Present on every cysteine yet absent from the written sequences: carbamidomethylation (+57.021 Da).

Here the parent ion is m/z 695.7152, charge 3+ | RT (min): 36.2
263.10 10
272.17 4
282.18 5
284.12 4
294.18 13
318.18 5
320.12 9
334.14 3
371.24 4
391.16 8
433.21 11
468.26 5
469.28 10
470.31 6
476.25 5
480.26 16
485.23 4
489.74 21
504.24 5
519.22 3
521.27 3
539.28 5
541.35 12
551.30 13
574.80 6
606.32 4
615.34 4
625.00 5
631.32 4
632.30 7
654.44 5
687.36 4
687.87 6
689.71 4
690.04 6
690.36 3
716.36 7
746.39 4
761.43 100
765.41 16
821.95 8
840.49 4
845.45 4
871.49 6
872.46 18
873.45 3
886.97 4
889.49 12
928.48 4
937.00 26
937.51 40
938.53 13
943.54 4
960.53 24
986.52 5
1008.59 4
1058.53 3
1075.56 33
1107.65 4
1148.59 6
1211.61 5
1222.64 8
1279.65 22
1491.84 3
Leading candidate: LVTELGVLDVAPGEIAVVPR, carrying a calcium ion in place of two protons (+37.947 Da) at an undetermined site
Reliability: 0.90
Alternative assignments: none
Protein: Homogentisate 1,2-dioxygenase (hmgA, Q1D8L9) | Location: 169-188
Fragment ions:
| m/z | ion |
|---|---|
| 937.00 | y18^2 |
| 765.41 | y15^2 |
| 541.35 | y5 |
| 469.28 | y9^2 |
| 821.95 | y16^2 |
| 690.04 | precursor-17^3 |
| 1148.59 | b11 |
| 470.31 | y4 |
| 654.44 | y6 |
| 986.52 | y19^2 |
| 625.00 | y18^3 |
| 840.49 | y8 |
| 1008.59 | y10 |
| 689.71 | precursor-18^3 |
| 284.12 | PGE internal |
| 687.36 | y13^2 |
| 928.48 | y18-17^2 |
| 371.24 | y3 |
| 1107.65 | y11 |
| 272.17 | y2 |

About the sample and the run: The biological source of the sample is Myxococcus xanthus. For digestion, trypsin was used. Mass spectrometer: Orbitrap Exploris 480. Fragmentation method: HCD.